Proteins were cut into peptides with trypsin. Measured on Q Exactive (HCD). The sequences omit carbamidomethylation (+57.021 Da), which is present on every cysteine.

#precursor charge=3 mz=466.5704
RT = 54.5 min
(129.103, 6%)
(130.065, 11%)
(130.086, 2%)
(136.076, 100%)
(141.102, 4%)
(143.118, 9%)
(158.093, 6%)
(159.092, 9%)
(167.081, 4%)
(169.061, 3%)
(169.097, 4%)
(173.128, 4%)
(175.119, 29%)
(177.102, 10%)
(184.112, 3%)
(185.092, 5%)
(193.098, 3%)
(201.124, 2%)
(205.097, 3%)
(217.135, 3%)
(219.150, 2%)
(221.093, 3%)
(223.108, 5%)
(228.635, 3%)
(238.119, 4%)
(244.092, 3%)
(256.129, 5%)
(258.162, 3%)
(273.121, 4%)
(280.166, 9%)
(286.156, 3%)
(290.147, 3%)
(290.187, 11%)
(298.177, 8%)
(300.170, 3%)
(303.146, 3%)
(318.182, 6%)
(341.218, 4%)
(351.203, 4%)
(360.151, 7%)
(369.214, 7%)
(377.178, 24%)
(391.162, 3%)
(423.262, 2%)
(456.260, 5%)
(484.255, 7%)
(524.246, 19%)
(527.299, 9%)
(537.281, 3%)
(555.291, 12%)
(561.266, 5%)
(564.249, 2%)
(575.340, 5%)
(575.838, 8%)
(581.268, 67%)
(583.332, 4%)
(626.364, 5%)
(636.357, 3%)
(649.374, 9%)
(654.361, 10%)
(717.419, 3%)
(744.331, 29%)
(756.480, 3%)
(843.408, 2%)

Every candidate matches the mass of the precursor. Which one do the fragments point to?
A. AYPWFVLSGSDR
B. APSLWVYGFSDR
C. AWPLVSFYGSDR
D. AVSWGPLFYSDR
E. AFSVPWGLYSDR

Option B: APSLWVYGFSDR.

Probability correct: 99%
Fragment annotation:
imm Y 136.076
a2 141.102
y1-NH3 158.093
imm W 159.092
internal PS-H2O 167.081
b2 169.097
internal SL-CO 173.128
y1 175.119
internal GF-CO 177.102
internal PS 185.092
internal YG-CO 193.098
internal SL 201.124
internal GF 205.097
internal YG 221.093
b3-H2O 238.119
b3 256.129
internal WV-CO 258.162
y2-NH3 273.121
internal PSL-H2O 280.166
internal WV 286.156
y2 290.147
internal PSL 298.177
internal LW 300.170
a4 341.218
b4-H2O 351.203
y3-NH3 360.151
b4 369.214
y3 377.178
internal PSLW 484.255
y4 524.246
a5 527.299
b5-H2O 537.281
b5 555.291
y5 581.268
a6 626.364
b6-H2O 636.357
b6 654.361
y6 744.331